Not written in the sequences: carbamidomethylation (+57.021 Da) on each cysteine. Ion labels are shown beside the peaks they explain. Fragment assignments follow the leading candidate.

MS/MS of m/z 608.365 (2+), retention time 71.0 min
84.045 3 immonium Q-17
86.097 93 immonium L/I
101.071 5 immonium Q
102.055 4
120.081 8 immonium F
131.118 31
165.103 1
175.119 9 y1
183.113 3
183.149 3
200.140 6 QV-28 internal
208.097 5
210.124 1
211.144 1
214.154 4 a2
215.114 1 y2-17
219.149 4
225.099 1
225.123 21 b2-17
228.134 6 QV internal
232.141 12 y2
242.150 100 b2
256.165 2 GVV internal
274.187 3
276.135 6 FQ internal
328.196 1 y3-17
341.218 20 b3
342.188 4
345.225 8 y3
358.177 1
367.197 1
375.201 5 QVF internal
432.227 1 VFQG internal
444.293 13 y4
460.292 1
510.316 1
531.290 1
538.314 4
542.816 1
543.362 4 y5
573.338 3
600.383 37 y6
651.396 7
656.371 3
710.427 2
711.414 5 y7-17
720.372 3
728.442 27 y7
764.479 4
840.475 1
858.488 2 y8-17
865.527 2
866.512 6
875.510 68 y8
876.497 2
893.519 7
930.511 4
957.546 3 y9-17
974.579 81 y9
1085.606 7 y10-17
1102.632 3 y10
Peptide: IQVFQGVVIGR [confident]
Modifications: none
Intensity explained: 83%
Backbone bonds with an ion: 10 of 10
Another precursor seems to contribute: RANPVLLEPLM(ox)AVEVR [z=3] - y2 274.19, b3 342.19, y5 573.34, b6 651.40, y6 720.37, b7 764.48, b8 893.52, y8 930.51

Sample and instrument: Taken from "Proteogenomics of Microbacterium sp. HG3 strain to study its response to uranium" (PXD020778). Organism of origin: Microbacterium sp. Digestion: trypsin. What were the spectra measured on? Q Exactive HF.